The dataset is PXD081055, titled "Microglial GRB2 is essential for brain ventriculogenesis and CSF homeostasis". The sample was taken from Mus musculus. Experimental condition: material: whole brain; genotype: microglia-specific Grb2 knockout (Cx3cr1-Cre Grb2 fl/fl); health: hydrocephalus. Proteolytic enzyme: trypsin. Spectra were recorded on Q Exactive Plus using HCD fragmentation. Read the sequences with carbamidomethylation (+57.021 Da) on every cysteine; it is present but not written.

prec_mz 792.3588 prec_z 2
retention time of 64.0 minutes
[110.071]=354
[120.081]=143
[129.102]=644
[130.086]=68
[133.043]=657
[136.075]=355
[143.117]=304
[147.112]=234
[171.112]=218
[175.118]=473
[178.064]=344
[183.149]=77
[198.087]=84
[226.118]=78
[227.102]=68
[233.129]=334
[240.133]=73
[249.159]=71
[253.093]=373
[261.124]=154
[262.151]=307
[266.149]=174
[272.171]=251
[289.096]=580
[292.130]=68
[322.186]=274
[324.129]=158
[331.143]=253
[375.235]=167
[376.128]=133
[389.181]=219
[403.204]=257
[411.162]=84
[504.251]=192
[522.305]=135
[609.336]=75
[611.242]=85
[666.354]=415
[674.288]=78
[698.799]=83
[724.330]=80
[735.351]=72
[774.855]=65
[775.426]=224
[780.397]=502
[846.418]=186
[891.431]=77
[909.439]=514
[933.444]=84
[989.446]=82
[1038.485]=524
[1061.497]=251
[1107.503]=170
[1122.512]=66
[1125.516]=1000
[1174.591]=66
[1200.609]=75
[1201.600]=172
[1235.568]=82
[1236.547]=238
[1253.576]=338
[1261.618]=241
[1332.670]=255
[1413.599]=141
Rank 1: GICQSEENGSFLSR
Confidence: 99%
Could also be: nothing close
Calculated mass: 1582.7046 Da
Share of listed intensity explained: 52%
Bond coverage: 12 of 13
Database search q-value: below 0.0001
Precursor neutral mass: 1582.703 Da
Stretches of unproven order: G1-I2
Fragment assignments:
- y1, 175.118
- y2, 262.151
- y3, 375.235
- y4, 522.305
- y5, 609.336
- y6, 666.354
- y7, 780.397
- y8, 909.439
- y9, 1038.485
- y10, 1125.516
- y11, 1253.576
- y12, 1413.599
- b2, 171.112
- b3, 331.143
- y8-H2O, 891.431
- y10-H2O, 1107.503
- y11-H2O, 1235.568
- y11-NH3, 1236.547
- y12-NH3^2+, 698.799
- a2, 143.117
- int CQ, 289.096
- int GSF, 292.130
- int CQS, 376.128
- imm F, 120.081
- imm C(cam), 133.043